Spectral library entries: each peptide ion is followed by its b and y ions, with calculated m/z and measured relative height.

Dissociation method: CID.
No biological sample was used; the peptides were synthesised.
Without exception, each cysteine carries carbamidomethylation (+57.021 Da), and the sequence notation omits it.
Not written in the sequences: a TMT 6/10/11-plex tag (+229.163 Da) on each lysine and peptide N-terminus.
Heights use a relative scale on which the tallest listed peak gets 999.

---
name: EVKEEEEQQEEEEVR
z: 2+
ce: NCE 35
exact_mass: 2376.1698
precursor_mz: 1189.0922
peaks:
  - [359.213, 80, "b1"]
  - [403.230, 90, "y3"]
  - [458.281, 90, "b2"]
  - [523.741, 10, "y8(2+)"]
  - [532.273, 240, "y4"]
  - [588.262, 20, "y9(2+)"]
  - [652.784, 10, "y10(2+)"]
  - [661.315, 370, "y5"]
  - [666.358, 30, "b7(2+)"]
  - [717.305, 10, "y11(2+)"]
  - [730.388, 90, "b8(2+)"]
  - [781.826, 20, "y12(2+)"]
  - [790.358, 170, "y6"]
  - [794.417, 130, "b9(2+)"]
  - [815.539, 390, "b3"]
  - [858.938, 160, "b10(2+)"]
  - [918.416, 150, "y7"]
  - [923.460, 220, "b11(2+)"]
  - [944.582, 539, "b4"]
  - [960.455, 290, "y13(2+)"]
  - [987.981, 260, "b12(2+)"]
  - [1009.989, 999, "y14(2+)"]
  - [1046.475, 509, "y8"]
  - [1052.502, 420, "b13(2+)"]
  - [1073.624, 649, "b5"]
  - [1102.036, 639, "b14(2+)"]
  - [1175.517, 300, "y9"]
  - [1202.667, 549, "b6"]
  - [1304.560, 649, "y10"]
  - [1331.709, 739, "b7"]
  - [1433.603, 629, "y11"]
  - [1459.768, 340, "b8"]
  - [1562.645, 450, "y12"]
  - [1587.827, 280, "b9"]
  - [1716.869, 519, "b10"]
  - [1845.912, 420, "b11"]
  - [1919.903, 240, "y13"]
  - [1974.954, 270, "b12"]

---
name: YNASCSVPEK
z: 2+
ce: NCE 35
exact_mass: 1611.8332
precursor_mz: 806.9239
peaks:
  - [376.276, 240, "y1"]
  - [393.234, 80, "b1"]
  - [505.318, 30, "y2"]
  - [507.276, 130, "b2"]
  - [578.314, 90, "b3"]
  - [602.371, 999, "y3"]
  - [665.346, 90, "b4"]
  - [701.440, 80, "y4"]
  - [788.472, 80, "y5"]
  - [825.376, 80, "b5"]
  - [912.408, 290, "b6"]
  - [948.502, 80, "y6"]
  - [1011.477, 490, "b7"]
  - [1035.534, 120, "y7"]
  - [1106.571, 70, "y8"]
  - [1220.614, 110, "y9"]
  - [1237.572, 110, "b9"]

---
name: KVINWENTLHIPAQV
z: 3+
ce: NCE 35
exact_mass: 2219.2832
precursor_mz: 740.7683
peaks:
  - [246.145, 20, "y2"]
  - [343.752, 10, "b2(2+)"]
  - [400.294, 30, "b3(2+)"]
  - [414.235, 200, "y4"]
  - [457.315, 20, "b4(2+)"]
  - [496.780, 40, "y9(2+)"]
  - [527.319, 50, "y5"]
  - [550.355, 20, "b5(2+)"]
  - [561.301, 10, "y10(2+)"]
  - [587.428, 30, "b1"]
  - [614.876, 60, "b6(2+)"]
  - [654.341, 40, "y11(2+)"]
  - [664.378, 140, "y6"]
  - [671.898, 30, "b7(2+)"]
  - [686.497, 30, "b2"]
  - [711.362, 60, "y12(2+)"]
  - [722.422, 200, "b8(2+)"]
  - [777.462, 10, "y7"]
  - [778.964, 300, "b9(2+)"]
  - [799.581, 10, "b3"]
  - [817.438, 30, "y14(2+)"]
  - [847.493, 899, "b10(2+)"]
  - [878.509, 10, "y8"]
  - [904.035, 999, "b11(2+)"]
  - [913.624, 10, "b4"]
  - [988.080, 40, "b13(2+)"]
  - [992.552, 20, "y9"]
  - [1052.109, 40, "b14(2+)"]
  - [1556.920, 20, "b9"]

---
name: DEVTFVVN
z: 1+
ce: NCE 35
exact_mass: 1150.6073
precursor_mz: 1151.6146
peaks:
  - [345.197, 20, "b1"]
  - [474.240, 80, "b2"]
  - [573.308, 110, "b3"]
  - [674.356, 130, "b4"]
  - [821.424, 470, "b5"]
  - [920.493, 999, "b6"]
  - [1019.561, 969, "b7"]

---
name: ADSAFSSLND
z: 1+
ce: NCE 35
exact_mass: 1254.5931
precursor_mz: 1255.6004
peaks:
  - [416.234, 350, "b2"]
  - [503.266, 180, "b3"]
  - [574.303, 410, "b4"]
  - [721.372, 589, "b5"]
  - [808.404, 460, "b6"]
  - [895.436, 519, "b7"]
  - [1008.520, 500, "b8"]
  - [1122.563, 999, "b9"]

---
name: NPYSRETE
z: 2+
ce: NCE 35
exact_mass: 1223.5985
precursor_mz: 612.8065
peaks:
  - [249.108, 50, "y2"]
  - [344.213, 519, "b1"]
  - [424.235, 250, "b5(2+)"]
  - [441.266, 40, "b2"]
  - [488.756, 300, "b6(2+)"]
  - [534.252, 50, "y4"]
  - [539.280, 320, "b7(2+)"]
  - [621.284, 70, "y5"]
  - [691.361, 140, "b4"]
  - [784.347, 50, "y6"]
  - [847.462, 10, "b5"]
  - [881.400, 999, "y7"]
  - [976.505, 20, "b6"]

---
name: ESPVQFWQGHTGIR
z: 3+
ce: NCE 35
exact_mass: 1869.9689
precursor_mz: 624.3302
peaks:
  - [288.203, 20, "y2"]
  - [292.169, 40, "y5(2+)"]
  - [320.680, 40, "y6(2+)"]
  - [345.224, 120, "y3"]
  - [359.213, 50, "b1"]
  - [384.709, 40, "y7(2+)"]
  - [446.272, 529, "y4"]
  - [477.749, 200, "y8(2+)"]
  - [543.298, 80, "b3"]
  - [551.283, 220, "y9(2+)"]
  - [583.331, 220, "y5"]
  - [640.353, 999, "y6"]
  - [642.366, 589, "b4"]
  - [713.373, 190, "y12(2+)"]
  - [756.889, 40, "y13(2+)"]
  - [763.883, 140, "b11(2+)"]
  - [768.411, 729, "y7"]
  - [770.425, 959, "b5"]
  - [792.394, 70, "b12(2+)"]
  - [848.936, 240, "b13(2+)"]
  - [917.493, 739, "b6"]
  - [954.490, 330, "y8"]
  - [1101.559, 170, "y9"]
  - [1103.572, 140, "b7"]
  - [1229.617, 20, "y10"]
  - [1231.631, 50, "b8"]
  - [1288.652, 40, "b9"]

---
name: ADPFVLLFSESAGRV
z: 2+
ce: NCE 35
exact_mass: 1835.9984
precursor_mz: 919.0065
peaks:
  - [301.207, 79, "b1"]
  - [402.246, 11, "y4"]
  - [416.234, 999, "b2"]
  - [489.278, 91, "y5"]
  - [513.287, 45, "b3"]
  - [589.332, 23, "y11(2+)"]
  - [618.321, 102, "y6"]
  - [660.355, 79, "b4"]
  - [705.353, 91, "y7"]
  - [759.424, 136, "b5"]
  - [768.906, 34, "y14(2+)"]
  - [852.421, 148, "y8"]
  - [860.467, 261, "b14(2+)"]
  - [872.508, 227, "b6"]
  - [965.505, 79, "y9"]
  - [985.592, 114, "b7"]
  - [1078.589, 102, "y10"]
  - [1132.660, 79, "b8"]
  - [1177.658, 57, "y11"]
  - [1219.692, 11, "b9"]
  - [1324.726, 45, "y12"]
  - [1348.735, 45, "b10"]
  - [1421.779, 954, "y13"]
  - [1536.806, 45, "y14"]

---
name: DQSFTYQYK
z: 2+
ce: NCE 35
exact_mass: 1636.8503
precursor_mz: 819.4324
peaks:
  - [345.197, 659, "b1"]
  - [376.276, 679, "y1"]
  - [473.256, 440, "b2"]
  - [539.339, 999, "y2"]
  - [560.288, 529, "b3"]
  - [667.398, 639, "y3"]
  - [707.356, 639, "b4"]
  - [808.404, 340, "b5"]
  - [830.461, 539, "y4"]
  - [931.509, 719, "y5"]
  - [971.467, 470, "b6"]
  - [1078.577, 609, "y6"]
  - [1099.526, 889, "b7"]
  - [1165.609, 609, "y7"]
  - [1262.589, 599, "b8"]
  - [1293.668, 729, "y8"]

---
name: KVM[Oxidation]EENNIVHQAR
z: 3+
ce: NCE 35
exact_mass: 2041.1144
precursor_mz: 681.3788
peaks:
  - [511.274, 20, "y4"]
  - [610.342, 20, "y5"]
  - [660.355, 999, "b7(2+)"]
  - [716.897, 20, "b8(2+)"]
  - [766.431, 10, "b9(2+)"]
  - [934.509, 20, "b12(2+)"]